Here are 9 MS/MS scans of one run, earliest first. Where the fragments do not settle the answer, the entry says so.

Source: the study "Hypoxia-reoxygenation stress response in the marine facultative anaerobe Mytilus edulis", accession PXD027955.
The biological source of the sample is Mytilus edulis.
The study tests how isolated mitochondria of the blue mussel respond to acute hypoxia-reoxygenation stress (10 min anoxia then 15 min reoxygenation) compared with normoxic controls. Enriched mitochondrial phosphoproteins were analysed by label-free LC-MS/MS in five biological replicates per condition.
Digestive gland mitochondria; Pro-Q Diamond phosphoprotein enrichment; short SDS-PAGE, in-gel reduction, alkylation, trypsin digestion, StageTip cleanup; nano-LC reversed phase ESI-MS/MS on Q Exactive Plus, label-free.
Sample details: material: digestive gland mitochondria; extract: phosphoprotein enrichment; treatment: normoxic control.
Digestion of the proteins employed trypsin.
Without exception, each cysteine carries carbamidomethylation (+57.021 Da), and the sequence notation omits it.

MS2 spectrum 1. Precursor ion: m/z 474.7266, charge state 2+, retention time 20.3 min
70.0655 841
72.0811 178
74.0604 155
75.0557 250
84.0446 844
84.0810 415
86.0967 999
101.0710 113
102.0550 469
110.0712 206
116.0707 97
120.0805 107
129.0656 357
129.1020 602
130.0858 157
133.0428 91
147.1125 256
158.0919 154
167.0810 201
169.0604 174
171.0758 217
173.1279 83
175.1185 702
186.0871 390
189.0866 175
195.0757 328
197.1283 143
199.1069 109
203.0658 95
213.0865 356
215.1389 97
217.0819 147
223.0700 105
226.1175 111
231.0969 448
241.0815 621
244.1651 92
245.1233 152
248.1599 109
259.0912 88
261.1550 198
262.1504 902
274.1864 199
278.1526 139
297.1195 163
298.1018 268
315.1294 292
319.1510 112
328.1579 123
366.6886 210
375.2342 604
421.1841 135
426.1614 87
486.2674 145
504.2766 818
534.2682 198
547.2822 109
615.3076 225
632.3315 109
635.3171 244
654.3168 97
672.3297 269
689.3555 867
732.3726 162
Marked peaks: y1+ at 175.1185, y2+ at 262.1504, y3+ at 375.2342, y4+ at 504.2766, y5+ at 632.3315, y6+ at 689.3555, b2+ at 259.0912, y1-NH3+ at 158.0919, y2-NH3+ at 245.1233, y4-H2O+ at 486.2674, y5-NH3+ at 615.3076, y6-NH3+ at 672.3297, b2-H2O+ at 241.0815, b3-H2O+ at 298.1018, b4-H2O+ at 426.1614, a1+ at 102.0550, a2+ at 231.0969, internal-GQ at 186.0871, internal-EGQ-H2O at 297.1195, internal-EGQ at 315.1294, immonium E-H2O at 84.0446, immonium L/I at 86.0967, immonium Q at 101.0710
Assignment: EEGQELSR via the M+1 peak (confident, 99%)
Share of listed intensity explained: 54% | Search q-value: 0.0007

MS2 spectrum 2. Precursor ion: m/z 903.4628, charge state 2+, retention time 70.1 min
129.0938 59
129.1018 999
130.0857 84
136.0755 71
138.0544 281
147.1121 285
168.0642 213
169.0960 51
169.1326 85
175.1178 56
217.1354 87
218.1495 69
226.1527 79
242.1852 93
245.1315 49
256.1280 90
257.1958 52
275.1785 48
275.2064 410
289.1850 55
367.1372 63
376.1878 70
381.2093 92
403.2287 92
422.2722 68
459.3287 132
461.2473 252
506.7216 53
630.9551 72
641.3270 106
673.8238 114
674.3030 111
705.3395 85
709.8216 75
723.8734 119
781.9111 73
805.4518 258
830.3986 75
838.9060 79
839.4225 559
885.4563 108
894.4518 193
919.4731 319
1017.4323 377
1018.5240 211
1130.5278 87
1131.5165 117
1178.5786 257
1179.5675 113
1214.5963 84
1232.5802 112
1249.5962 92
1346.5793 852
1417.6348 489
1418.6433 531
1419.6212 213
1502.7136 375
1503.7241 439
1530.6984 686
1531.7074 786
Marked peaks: y1+ at 147.1121, y2+ at 275.2064, y4+ at 459.3287, b2+ at 245.1315, b8+ at 1017.4323, b9+ at 1130.5278, b11+ at 1346.5793, b12+ at 1417.6348, b13+ at 1530.6984, y1-H2O+ at 129.1018, y1-NH3+ at 130.0857, y2-H2O+ at 257.1958, a2+ at 217.1354, a13+ at 1502.7136, precursor-NH3++ at 894.4518, b12+ iso1 at 1418.6433, a13+ iso1 at 1503.7241, b13+ iso1 at 1531.7074
Assignment: LMDENREEITDALKK via the M+1 peak (confident, 99%)
Share of listed intensity explained: 57% | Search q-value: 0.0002

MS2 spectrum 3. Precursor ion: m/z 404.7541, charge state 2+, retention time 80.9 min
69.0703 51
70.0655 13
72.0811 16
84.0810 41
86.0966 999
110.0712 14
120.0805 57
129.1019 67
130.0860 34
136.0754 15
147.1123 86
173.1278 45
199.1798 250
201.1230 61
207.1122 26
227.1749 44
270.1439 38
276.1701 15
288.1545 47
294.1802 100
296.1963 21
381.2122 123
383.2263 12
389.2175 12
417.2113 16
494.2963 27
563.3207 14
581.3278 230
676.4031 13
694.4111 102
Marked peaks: y1+ at 147.1123, y2+ at 294.1802, y3+ at 381.2122, y4+ at 494.2963, y5+ at 581.3278, y6+ at 694.4111, b2+ at 227.1749, y1-H2O+ at 129.1019, y1-NH3+ at 130.0860, y2-H2O+ at 276.1701, y5-H2O+ at 563.3207, y6-H2O+ at 676.4031, b3-H2O+ at 296.1963, a2+ at 199.1798, internal-LS-CO at 173.1278, internal-LS at 201.1230, internal-SLS-H2O at 270.1439, internal-SLS at 288.1545, immonium K-NH3 at 84.0810, immonium L/I at 86.0966, immonium F at 120.0805
Assignment: ILSLSFK via the M+1 peak (confident, 99%)
Share of listed intensity explained: 93% | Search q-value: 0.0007

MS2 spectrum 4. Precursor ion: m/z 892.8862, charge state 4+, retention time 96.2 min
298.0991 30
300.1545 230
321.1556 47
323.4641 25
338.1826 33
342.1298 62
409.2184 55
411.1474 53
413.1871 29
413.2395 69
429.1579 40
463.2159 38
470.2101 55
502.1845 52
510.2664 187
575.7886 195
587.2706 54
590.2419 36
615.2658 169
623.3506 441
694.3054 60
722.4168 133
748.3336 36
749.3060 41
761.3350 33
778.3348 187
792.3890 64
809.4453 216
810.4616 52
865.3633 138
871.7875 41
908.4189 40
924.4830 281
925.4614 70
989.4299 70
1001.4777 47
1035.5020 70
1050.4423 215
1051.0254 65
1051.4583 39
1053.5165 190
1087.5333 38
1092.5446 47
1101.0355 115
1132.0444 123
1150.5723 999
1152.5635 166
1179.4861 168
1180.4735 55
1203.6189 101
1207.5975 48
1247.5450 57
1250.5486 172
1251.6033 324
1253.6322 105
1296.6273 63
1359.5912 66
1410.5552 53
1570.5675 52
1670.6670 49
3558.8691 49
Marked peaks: y2+ at 338.1826, y3+ at 409.2184, y4+ at 510.2664, y5+ at 623.3506, y6+ at 722.4168, y7+ at 809.4453, y8+ at 924.4830, y9+ at 1053.5165, y10+ at 1150.5723, y10++ at 575.7886, y11+ at 1251.6033, b4+ at 502.1845, b5+ at 615.2658, b6+ at 778.3348, b7+ at 865.3633, b9+ at 1050.4423, b10+ at 1179.4861, b10++ at 590.2419, b12+ at 1410.5552, b13+ at 1570.5675, y2-NH3+ at 321.1556, y9-H2O+ at 1035.5020, a5+ at 587.2706, internal-PED at 342.1298, internal-PEDS at 429.1579
Assignment: GFCHLYSGQEACCVGM[Oxidation]ENSITPEDSVITAYR via the M+1 peak (likely, 80%); GFCHLYSGQEACCVGM[Oxidation]EN[Deamidated]SITPEDSVITAYR (unlikely, 15%)
The extra dalton could be deamidation or an isotope peak.

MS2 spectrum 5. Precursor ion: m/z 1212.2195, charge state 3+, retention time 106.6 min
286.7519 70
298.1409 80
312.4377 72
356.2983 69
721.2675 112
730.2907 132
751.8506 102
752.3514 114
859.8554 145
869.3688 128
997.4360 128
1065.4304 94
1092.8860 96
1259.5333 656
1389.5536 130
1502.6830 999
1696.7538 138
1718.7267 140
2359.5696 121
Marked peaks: y13+ at 1502.6830, y13++ at 751.8506, b8+ at 869.3688, b9+ at 997.4360, b12+ at 1389.5536, b15+ at 1718.7267, b15++ at 859.8554, b13-NH3++ at 730.2907, internal-PEA at 298.1409, y13++ iso1 at 752.3514
Assignment: ESLDGTHEQYNDSLEVSNIPEAFEKDETPDPK via the M+1 peak (possible, 60%); anything else (possible, 40%)

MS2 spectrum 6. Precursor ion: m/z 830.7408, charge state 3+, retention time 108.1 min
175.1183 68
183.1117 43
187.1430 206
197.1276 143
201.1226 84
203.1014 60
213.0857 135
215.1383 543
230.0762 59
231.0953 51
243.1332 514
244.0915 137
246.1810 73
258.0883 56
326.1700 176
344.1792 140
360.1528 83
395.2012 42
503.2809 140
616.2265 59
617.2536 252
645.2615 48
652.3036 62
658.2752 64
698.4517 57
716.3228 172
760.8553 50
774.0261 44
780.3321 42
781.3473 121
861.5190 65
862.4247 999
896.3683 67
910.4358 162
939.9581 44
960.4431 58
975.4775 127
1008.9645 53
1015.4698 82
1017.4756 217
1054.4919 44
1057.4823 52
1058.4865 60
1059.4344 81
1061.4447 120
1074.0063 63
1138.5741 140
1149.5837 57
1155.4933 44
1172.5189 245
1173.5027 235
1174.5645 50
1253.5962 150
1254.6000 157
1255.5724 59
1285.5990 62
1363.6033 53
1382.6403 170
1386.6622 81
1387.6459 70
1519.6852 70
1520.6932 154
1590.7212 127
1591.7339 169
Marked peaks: y2+ at 246.1810, y4+ at 503.2809, y7+ at 862.4247, y9+ at 1138.5741, y10+ at 1253.5962, y11+ at 1382.6403, y12+ at 1519.6852, y13+ at 1590.7212, y18++ at 1017.4756, y19++ at 1074.0063, b2+ at 243.1332, b3+ at 344.1792, b19++ at 1058.4865, y18-NH3++ at 1008.9645, b3-H2O+ at 326.1700, a2+ at 215.1383, internal-ET-CO at 203.1014, internal-ET-H2O at 213.0857, internal-ET at 231.0953, internal-DQ at 244.0915, internal-PFD at 360.1528, internal-PFDQE at 617.2536, internal-PFDQEV at 716.3228, y10+ iso1 at 1254.6000, y13+ iso1 at 1591.7339
Assignment: IETLN[Deamidated]GTAVAHEDYIPFDQEVK (possible, 55%); anything else (possible, 45%)

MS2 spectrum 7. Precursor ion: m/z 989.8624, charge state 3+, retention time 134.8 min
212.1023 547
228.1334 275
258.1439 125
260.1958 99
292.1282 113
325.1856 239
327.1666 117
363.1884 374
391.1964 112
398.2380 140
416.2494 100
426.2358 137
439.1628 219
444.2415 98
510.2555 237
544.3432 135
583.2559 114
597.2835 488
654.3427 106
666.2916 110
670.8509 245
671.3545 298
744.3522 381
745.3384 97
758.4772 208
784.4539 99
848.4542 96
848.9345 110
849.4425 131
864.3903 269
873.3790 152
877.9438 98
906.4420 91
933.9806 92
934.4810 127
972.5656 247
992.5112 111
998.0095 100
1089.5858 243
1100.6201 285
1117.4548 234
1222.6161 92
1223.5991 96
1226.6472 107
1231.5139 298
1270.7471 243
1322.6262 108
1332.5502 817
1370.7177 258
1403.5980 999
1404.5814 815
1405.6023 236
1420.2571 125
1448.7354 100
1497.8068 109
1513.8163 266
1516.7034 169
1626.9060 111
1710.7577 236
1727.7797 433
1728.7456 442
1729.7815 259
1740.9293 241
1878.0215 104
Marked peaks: y2+ at 260.1958, y5+ at 544.3432, y7+ at 758.4772, y9+ at 972.5656, y10+ at 1100.6201, y12+ at 1270.7471, y14+ at 1513.8163, y15+ at 1626.9060, y25++ at 1370.7177, y26++ at 1420.2571, b8+ at 848.4542, b10+ at 1089.5858, b11+ at 1226.6472, b12++ at 671.3545, b15++ at 849.4425, b16++ at 877.9438, b17++ at 934.4810, internal-GLQV at 398.2380
Assignment: KVFASISDQLHN[Deamidated]IQDGLQVDTLANVLK (likely, 65%); KVFASISDQLHNIQDGLQVDTLANVLK via the M+1 peak (unlikely, 25%); KVFASISDQLHNIQ[Deamidated]DGLQVDTLANVLK (unlikely, 5%)

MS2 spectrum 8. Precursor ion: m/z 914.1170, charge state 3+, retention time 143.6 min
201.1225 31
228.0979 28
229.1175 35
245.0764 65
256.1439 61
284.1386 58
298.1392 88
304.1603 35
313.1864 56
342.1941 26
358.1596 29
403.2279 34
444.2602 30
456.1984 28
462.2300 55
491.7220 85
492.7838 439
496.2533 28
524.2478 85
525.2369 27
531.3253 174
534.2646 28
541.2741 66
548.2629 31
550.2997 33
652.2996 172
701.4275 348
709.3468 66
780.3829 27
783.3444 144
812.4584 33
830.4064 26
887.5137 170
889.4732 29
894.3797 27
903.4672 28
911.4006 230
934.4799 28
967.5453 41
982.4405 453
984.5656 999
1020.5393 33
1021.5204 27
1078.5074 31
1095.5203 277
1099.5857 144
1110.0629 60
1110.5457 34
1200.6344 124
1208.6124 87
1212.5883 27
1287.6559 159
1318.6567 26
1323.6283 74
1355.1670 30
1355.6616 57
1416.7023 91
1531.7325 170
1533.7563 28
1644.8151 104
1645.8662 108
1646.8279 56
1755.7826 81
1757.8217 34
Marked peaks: y2+ at 304.1603, y3+ at 403.2279, y4+ at 531.3253, y6+ at 701.4275, y7+ at 887.5137, y7++ at 444.2602, y8+ at 984.5656, y8++ at 492.7838, y9+ at 1099.5857, y9++ at 550.2997, y10+ at 1200.6344, y11+ at 1287.6559, y12+ at 1416.7023, y13+ at 1531.7325, y14+ at 1644.8151, y21++ at 1212.5883, b9+ at 982.4405, b9++ at 491.7220, b10+ at 1095.5203, b10++ at 548.2629, b11+ at 1208.6124, b12+ at 1323.6283, b16+ at 1755.7826, y8-NH3+ at 967.5453, b3-H2O+ at 298.1392, b10-NH3+ at 1078.5074, internal-SI at 201.1225, internal-LD at 229.1175, internal-DE at 245.0764, internal-PW-CO at 256.1439, internal-PW at 284.1386, internal-LDE at 358.1596
Assignment: DSIAAQMQHILDESTDPWGIKVER via the M+1 peak (confident, 99%)
Share of listed intensity explained: 73% | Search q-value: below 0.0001

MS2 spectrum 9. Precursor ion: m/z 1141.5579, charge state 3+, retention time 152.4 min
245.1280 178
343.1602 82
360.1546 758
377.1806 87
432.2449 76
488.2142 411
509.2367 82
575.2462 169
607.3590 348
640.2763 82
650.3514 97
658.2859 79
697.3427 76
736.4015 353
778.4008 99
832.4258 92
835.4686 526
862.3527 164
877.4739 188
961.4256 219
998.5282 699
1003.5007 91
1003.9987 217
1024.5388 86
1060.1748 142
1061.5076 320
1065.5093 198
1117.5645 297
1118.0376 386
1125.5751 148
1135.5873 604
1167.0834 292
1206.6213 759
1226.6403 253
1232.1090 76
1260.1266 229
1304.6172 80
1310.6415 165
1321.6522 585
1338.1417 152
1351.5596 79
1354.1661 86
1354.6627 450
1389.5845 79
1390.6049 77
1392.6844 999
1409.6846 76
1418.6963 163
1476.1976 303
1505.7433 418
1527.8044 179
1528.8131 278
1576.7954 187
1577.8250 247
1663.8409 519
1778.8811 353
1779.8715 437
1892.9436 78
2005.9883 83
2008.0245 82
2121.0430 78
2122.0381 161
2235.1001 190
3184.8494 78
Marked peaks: y5+ at 607.3590, y6+ at 736.4015, y7+ at 835.4686, y8+ at 998.5282, y9+ at 1135.5873, y10+ at 1206.6213, y11+ at 1321.6522, y12+ at 1392.6844, y14+ at 1576.7954, y15+ at 1663.8409, y15++ at 832.4258, y16+ at 1778.8811, y18+ at 2005.9883, y18++ at 1003.5007, y19+ at 2121.0430, y20++ at 1117.5645, y21++ at 1167.0834, y23++ at 1260.1266, y24++ at 1310.6415, y25++ at 1354.1661, y26++ at 1418.6963, y27++ at 1476.1976, b9+ at 961.4256, y11-NH3+ at 1304.6172, y26-H2O++ at 1409.6846, internal-PF at 245.1280, internal-LDN at 343.1602, internal-PFD at 360.1546, y16+ iso1 at 1779.8715, y19+ iso1 at 2122.0381
Assignment: INPFDQ[Deamidated]STGEVLDNLDSAIADAHYVESFVVR (possible, 55%); INPFDQSTGEVLDNLDSAIADAHYVESFVVR via the M+1 peak (unlikely, 25%); IN[Deamidated]PFDQSTGEVLDNLDSAIADAHYVESFVVR (unlikely, 5%); anything else (unlikely, 15%)
The extra dalton could be deamidation or an isotope peak.